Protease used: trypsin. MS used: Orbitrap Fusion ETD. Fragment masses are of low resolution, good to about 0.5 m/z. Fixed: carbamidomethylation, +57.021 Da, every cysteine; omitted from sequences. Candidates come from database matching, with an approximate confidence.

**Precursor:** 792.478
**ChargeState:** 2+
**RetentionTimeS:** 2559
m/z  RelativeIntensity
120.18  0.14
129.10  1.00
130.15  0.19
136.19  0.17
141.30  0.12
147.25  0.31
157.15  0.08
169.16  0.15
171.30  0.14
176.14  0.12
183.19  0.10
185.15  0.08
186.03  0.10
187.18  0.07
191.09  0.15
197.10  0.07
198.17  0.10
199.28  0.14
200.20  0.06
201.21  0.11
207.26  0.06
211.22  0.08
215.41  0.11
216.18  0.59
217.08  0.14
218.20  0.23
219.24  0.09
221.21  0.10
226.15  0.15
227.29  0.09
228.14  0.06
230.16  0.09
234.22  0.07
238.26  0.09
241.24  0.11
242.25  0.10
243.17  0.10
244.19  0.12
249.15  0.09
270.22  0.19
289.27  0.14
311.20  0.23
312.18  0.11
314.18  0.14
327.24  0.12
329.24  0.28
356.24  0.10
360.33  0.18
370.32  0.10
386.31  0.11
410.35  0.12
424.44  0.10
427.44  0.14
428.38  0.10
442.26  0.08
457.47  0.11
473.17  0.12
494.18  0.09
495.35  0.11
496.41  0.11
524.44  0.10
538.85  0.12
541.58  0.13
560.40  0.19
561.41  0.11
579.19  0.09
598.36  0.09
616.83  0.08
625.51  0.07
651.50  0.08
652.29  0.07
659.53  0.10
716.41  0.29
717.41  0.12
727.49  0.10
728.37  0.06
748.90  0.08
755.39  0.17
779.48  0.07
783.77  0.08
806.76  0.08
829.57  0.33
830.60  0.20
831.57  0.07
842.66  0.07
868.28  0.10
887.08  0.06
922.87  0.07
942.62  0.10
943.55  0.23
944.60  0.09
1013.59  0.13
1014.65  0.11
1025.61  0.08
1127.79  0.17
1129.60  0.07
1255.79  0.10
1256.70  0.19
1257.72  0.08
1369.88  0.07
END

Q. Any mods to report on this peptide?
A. None to report.

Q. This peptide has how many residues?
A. 17 residues in total.

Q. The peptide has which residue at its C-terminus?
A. K (lysine).

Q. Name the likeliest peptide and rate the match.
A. SKLGANAILGVSLAAAK [0.99]

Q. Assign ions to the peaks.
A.
y1	147.25
y2	218.20
y3	289.27
y4	360.33
y6	560.40
y7	659.53
y8	716.41
y9	829.57
y10	942.62
y11	1013.59
y12	1127.79
y14	1255.79
b2	216.18
b3	329.24
b4	386.31
b5	457.47
b8	755.39
y1-H2O	129.10
y2-NH3	201.21
b2-H2O	198.17
b3-H2O	311.20
b7-NH3	625.51
a8	727.49
p-H2O++	783.77
y8 isotope	717.41
y9 isotope	830.60

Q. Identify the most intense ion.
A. Ion: y1-H2O. m/z: 129.10. Corresponds to the last residue (K), charge 1+ after loss of water.